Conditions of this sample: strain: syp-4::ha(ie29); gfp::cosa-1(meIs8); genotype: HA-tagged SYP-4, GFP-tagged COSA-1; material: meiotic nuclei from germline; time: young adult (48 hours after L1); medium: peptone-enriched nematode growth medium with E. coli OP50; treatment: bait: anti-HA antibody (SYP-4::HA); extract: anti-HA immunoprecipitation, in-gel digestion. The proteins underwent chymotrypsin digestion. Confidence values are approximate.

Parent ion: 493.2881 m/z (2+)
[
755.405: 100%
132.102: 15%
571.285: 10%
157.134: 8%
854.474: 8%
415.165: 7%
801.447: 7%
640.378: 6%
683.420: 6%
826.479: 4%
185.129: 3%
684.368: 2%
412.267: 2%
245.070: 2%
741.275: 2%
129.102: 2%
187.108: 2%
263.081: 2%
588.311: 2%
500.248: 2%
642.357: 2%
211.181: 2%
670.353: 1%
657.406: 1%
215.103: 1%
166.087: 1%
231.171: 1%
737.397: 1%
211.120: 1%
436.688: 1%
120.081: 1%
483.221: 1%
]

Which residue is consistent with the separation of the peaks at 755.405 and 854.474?
The gap equals 99.069 and corresponds to valine (V), which has a residue mass of 99.068.

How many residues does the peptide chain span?
9 residues long.

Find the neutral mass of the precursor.
984.562 Da; that is (m/z − 1.00728) times 2.

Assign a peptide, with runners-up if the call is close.
1. ALARLDDVL, secure

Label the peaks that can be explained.
132.102: y1; 231.171: y2; 801.447: y7; 185.129: b2; 412.267: b4; 640.378: b6; 755.405: b7; 854.474: b8; 737.397: b7-H2O; 157.134: a2; 826.479: a8; 187.108: int DV-CO; 215.103: int DV; 500.248: int RLDD

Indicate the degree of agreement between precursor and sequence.
The m/z should be 493.2875 in theory, so the error is +1.3 ppm.